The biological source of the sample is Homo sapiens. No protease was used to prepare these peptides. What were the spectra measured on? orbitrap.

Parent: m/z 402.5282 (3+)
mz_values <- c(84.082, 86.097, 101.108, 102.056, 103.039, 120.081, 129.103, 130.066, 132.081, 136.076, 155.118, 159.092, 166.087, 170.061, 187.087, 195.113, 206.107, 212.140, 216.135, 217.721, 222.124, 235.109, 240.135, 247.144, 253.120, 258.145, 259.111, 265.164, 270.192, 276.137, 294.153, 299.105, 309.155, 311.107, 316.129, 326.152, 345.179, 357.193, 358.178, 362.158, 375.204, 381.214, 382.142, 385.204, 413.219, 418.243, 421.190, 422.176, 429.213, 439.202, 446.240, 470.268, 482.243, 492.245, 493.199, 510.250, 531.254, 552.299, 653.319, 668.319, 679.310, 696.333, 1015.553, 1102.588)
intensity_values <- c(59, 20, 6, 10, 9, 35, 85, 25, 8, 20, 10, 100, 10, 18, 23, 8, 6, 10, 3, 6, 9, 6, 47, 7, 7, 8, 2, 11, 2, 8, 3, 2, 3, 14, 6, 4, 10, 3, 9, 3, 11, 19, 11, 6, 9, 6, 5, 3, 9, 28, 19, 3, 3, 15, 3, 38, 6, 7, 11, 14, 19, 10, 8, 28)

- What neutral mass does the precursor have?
  Using (m/z − 1.00728) × 3, the mass is 1204.563 Da.

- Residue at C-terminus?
  Residue: phenylalanine (F).

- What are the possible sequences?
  {"KM[Oxidation]YAWEKSF": 0.99}

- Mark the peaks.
  immonium W 159.092
immonium K-NH3 84.082
y4 510.250
immonium F 120.081
b3 439.202
immonium Y 136.076
y5-NH3 679.310
y3 381.214
b4-CH4SO 446.240
y4-H2O 492.245
b3-CH4SO 375.204
internal-M[Oxidation]YA 382.142
y1 166.087
internal-EKS 345.179
immonium E 102.056
y5 696.333
b2-CH4SO 212.140
b2 276.137
y2 253.120
a1 101.108
internal-WEKS 531.254
y2-H2O 235.109
b3-H2O 421.190
b3-NH3 422.176
b2-NH3 259.111

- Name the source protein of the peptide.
  ATP-binding cassette sub-family C member 4 (ABCC4, O15439), residues 287 to 295; number of other genes with the same peptide: 1.

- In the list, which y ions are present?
  y1, y2, y3, y4 and y5.